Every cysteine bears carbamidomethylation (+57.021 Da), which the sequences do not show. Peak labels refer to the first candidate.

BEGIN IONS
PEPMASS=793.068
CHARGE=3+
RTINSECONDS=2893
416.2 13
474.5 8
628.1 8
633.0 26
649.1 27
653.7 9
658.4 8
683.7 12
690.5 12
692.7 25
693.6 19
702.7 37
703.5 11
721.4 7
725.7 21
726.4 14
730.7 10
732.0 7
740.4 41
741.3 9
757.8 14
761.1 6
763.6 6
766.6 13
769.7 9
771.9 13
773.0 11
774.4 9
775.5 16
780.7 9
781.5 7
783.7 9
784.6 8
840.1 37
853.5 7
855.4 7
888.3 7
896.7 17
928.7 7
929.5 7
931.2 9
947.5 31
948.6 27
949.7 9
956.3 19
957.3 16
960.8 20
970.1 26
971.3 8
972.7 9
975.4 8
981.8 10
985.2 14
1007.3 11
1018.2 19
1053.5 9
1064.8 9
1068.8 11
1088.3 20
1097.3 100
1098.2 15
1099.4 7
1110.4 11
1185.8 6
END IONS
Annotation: {"y20^2": 1097.3, "y15^2": 840.1, "y11^2": 633.0, "y17^2": 960.8, "y18^2": 1018.2, "y16^2": 896.7, "y4": 416.2, "y12^2": 690.5, "y19^2": 1068.8, "y9": 1007.3, "b18^2": 981.8, "y21^3": 769.7, "y6": 658.4, "y20^3": 732.0}
Best candidate: ALGTDQLVSIDTRSFDIEPGDK (confident, 99%)
PTMs: none
Formula: C102H165N27O38
Calculated monoisotopic mass: 2376.1809 Da
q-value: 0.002
Protein match: Protein phosphatase PrpC (prpC, O34779)
Organism: Bacillus subtilis
Residues the ladder does not order: V8-I10, T12-R13, S14-D16, I17-E18, P19-K22

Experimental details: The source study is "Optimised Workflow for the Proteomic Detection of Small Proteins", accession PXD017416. The sample is from Bacillus subtilis subsp. subtilis str. 168. Sample details: strain: 168 trp+; material: cells (intracellular proteins); extract: Lys-C digest; method: LTQ Orbitrap Elite, CID. Fragmentation = CID. The fragment scans are low resolution (about ±0.5 m/z).